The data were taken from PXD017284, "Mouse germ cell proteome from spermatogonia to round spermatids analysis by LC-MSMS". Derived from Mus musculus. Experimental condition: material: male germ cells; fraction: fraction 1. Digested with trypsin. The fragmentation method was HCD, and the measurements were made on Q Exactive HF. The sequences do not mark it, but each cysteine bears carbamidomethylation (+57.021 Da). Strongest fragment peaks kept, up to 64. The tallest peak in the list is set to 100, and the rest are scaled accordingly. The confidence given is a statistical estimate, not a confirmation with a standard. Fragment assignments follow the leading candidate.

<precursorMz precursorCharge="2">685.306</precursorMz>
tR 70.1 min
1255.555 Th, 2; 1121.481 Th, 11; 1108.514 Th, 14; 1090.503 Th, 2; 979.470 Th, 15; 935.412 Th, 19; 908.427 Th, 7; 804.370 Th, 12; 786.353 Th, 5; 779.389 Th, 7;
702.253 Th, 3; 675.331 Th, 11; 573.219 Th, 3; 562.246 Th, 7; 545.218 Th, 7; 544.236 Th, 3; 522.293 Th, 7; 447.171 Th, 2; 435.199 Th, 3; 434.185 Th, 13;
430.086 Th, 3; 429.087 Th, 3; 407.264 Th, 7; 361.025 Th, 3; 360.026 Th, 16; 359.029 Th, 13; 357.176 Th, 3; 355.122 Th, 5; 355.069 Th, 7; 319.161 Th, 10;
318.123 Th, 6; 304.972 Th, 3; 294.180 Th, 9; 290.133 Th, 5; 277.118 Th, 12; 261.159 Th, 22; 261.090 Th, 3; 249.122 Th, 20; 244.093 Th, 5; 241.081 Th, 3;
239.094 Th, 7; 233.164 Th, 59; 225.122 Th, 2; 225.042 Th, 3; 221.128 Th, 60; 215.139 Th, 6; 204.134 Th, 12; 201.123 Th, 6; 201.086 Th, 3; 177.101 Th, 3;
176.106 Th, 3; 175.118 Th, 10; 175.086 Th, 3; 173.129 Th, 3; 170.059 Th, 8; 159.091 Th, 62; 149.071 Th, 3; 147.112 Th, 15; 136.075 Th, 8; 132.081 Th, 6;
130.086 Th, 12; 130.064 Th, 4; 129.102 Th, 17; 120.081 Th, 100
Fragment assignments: 147.112 [y1 +K] | 204.134 [y2 +G] | 319.161 [y3 +D] | 434.185 [y4 +D] | 562.246 [y5 +Q] | 675.331 [y6 +L] | 804.370 [y7 +E] | 935.412 [y8 +M] | 1121.481 [y9 +W] | 249.122 [b2 +TF] | 435.199 [b3 +W] | 129.102 [y1-H2O] | 130.086 [y1-NH3] | 544.236 [y5-H2O] | 545.218 [y5-NH3] | 786.353 [y7-H2O] | 221.128 [a2] | 244.093 [int. QD] | 261.090 [int. ME] | 290.133 [int. WM-CO] | 318.123 [int. WM] | 357.176 [int. LQD] | 447.171 [int. WME] | 120.081 [imm F] | 159.091 [imm W]
Possible sequences: {"TFWMELQDDGK": "very high, 99%"}
Modifications: none
Calculated mass: 1368.6020 Da
Matched intensity: 58%
Bond coverage: 9 of 10
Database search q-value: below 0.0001
Residues whose order the peaks leave open: T1-F2
Further peaks fit a co-eluting peptide: LFEAEEQDLFK [z=2] - 261.159 [b2] | 294.180 [y2] | 407.264 [y3] | 522.293 [y4] | 779.389 [y6] | 908.427 [y7] | 979.470 [y8] | 1108.514 [y9]